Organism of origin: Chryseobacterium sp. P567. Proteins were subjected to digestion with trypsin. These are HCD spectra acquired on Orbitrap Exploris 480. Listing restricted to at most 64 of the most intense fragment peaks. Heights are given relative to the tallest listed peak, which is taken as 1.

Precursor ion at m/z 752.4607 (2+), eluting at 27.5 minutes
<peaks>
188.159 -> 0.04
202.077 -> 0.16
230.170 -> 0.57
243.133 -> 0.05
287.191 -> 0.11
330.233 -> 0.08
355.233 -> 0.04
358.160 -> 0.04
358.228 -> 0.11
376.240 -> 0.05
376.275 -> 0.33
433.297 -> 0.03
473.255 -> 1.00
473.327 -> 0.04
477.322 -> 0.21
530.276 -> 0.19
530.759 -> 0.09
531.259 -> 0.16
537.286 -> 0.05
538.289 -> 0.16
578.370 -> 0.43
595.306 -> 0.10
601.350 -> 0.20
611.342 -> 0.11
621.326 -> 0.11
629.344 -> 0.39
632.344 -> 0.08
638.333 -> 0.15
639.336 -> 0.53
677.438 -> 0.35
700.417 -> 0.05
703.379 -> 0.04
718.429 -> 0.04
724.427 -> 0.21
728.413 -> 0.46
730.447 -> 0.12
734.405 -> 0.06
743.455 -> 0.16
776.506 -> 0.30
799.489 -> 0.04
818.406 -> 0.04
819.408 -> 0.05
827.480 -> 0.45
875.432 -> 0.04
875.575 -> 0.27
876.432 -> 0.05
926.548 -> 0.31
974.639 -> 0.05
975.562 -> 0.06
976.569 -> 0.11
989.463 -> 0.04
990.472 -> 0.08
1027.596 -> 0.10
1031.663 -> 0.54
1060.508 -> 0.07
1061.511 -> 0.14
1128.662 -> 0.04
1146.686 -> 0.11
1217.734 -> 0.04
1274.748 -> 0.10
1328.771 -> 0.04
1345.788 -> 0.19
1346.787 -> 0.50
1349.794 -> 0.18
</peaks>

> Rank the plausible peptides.
1) (tmt)-GAN(deam)GVVVVTTK(tmt): high

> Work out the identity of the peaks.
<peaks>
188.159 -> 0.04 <none>
202.077 -> 0.16 <none>
230.170 -> 0.57 <intact tag>
243.133 -> 0.05 <none>
287.191 -> 0.11 <b_1>
330.233 -> 0.08 <a_2>
355.233 -> 0.04 <int. GVVV>
358.160 -> 0.04 <none>
358.228 -> 0.11 <b_2>
376.240 -> 0.05 <none>
376.275 -> 0.33 <y_1>
433.297 -> 0.03 <none>
473.255 -> 1.00 <b_3>
473.327 -> 0.04 <none>
477.322 -> 0.21 <y_2>
530.276 -> 0.19 <b_4>
530.759 -> 0.09 <none>
531.259 -> 0.16 <none>
537.286 -> 0.05 <none>
538.289 -> 0.16 <none>
578.370 -> 0.43 <y_3>
595.306 -> 0.10 <none>
601.350 -> 0.20 <a_5>
611.342 -> 0.11 <none>
621.326 -> 0.11 <none>
629.344 -> 0.39 <b_5>
632.344 -> 0.08 <none>
638.333 -> 0.15 <none>
639.336 -> 0.53 <none>
677.438 -> 0.35 <y_4>
700.417 -> 0.05 <a_6>
703.379 -> 0.04 <none>
718.429 -> 0.04 <none>
724.427 -> 0.21 <none>
728.413 -> 0.46 <b_6>
730.447 -> 0.12 <none>
734.405 -> 0.06 <none>
743.455 -> 0.16 <prec-H2O^2>
776.506 -> 0.30 <y_5>
799.489 -> 0.04 <a_7>
818.406 -> 0.04 <none>
819.408 -> 0.05 <none>
827.480 -> 0.45 <b_7>
875.432 -> 0.04 <none>
875.575 -> 0.27 <y_6>
876.432 -> 0.05 <none>
926.548 -> 0.31 <b_8>
974.639 -> 0.05 <y_7>
975.562 -> 0.06 <none>
976.569 -> 0.11 <none>
989.463 -> 0.04 <none>
990.472 -> 0.08 <none>
1027.596 -> 0.10 <b_9>
1031.663 -> 0.54 <y_8>
1060.508 -> 0.07 <none>
1061.511 -> 0.14 <none>
1128.662 -> 0.04 <none>
1146.686 -> 0.11 <y_9>
1217.734 -> 0.04 <y_10>
1274.748 -> 0.10 <none>
1328.771 -> 0.04 <none>
1345.788 -> 0.19 <none>
1346.787 -> 0.50 <none>
1349.794 -> 0.18 <none>
</peaks>

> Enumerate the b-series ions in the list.
b1, b2, b3, b4, b5, b6, b7, b8 and b9.

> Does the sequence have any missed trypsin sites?
No, none.

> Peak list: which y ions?
y1, y2, y3, y4, y5, y6, y7, y8, y9 and y10.